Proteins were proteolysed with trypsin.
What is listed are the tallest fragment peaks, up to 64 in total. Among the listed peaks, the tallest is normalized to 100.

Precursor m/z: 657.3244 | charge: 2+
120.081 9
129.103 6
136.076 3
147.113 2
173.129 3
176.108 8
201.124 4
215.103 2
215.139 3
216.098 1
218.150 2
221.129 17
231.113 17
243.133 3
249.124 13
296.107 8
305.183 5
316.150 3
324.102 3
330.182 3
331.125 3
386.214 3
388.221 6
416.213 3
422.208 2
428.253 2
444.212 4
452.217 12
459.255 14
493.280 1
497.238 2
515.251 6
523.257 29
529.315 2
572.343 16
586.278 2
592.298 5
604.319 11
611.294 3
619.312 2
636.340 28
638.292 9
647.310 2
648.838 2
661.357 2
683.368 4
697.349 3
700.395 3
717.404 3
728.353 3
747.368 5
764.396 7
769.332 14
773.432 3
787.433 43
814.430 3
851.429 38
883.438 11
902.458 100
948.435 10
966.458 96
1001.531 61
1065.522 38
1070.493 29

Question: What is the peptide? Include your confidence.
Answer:
  FTVDSQLAM(ox)SAK, confident, 99%

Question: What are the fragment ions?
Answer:
120.08 → immonium F
129.10 → y1-H2O
147.11 → y1
201.12 → y2-NH3
215.10 → VD internal
216.10 → SQ internal
218.15 → y2
221.13 → a2
231.11 → b2-H2O
249.12 → b2
305.18 → y3
316.15 → TVD internal
330.18 → b3-H2O
331.13 → DSQ internal
388.22 → y4-CH4SO
444.21 → DSQL internal
452.22 → y4
459.26 → y5-CH4SO
523.26 → y5
572.34 → y6-CH4SO
619.31 → y6-NH3
636.34 → y6
700.40 → y7-CH4SO
747.37 → y7-NH3
764.40 → y7
787.43 → y8-CH4SO
851.43 → y8
902.46 → y9-CH4SO
966.46 → y9
1001.53 → y10-CH4SO
1065.52 → y10

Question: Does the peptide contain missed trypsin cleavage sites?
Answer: It has none.